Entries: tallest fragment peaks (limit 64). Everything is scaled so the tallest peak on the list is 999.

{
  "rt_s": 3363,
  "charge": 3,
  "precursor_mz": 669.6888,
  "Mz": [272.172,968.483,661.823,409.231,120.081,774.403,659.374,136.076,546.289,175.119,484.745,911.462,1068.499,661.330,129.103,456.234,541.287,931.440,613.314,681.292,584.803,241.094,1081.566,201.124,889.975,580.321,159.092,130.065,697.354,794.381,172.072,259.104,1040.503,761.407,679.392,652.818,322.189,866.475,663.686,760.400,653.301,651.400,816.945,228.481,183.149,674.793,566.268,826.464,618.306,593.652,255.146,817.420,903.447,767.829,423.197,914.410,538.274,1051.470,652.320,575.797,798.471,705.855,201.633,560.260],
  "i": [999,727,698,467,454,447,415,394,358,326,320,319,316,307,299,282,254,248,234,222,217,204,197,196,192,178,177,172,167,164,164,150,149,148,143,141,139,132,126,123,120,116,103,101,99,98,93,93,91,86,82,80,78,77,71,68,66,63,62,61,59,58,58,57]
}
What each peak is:
136.076,imm. Y
175.119,y1
201.124,a2
889.975,y16++
697.354,y12++
761.407,y13++
663.686,parent-H2O+++
593.652,y16+++
798.471,b8
201.633,y3++
Shortlist:
* EVSGIKALYESELADARR, 0.90
Mods: none; Theoretical neutral mass: 2006.0433 Da; Precursor error: +0.6 ppm; Bond coverage: 6 of 17; Source protein: Lamin-B2 (LMNB2, Q03252); Location: 88-105; Taxon: Homo sapiens; Observed mass: 2006.045 Da

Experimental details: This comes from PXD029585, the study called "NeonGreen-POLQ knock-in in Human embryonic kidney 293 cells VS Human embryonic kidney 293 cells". Organism of origin: Homo sapiens. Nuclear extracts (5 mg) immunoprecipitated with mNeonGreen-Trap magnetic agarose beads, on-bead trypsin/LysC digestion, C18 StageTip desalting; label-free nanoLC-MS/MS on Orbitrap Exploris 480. The sample: strain: HEK-293T; material: nuclear extract; extract: mNeonGreen-Trap immunoprecipitation. Protein digestion was performed with trypsin. Instrument used: Orbitrap Exploris 480. Fragmentation used: HCD.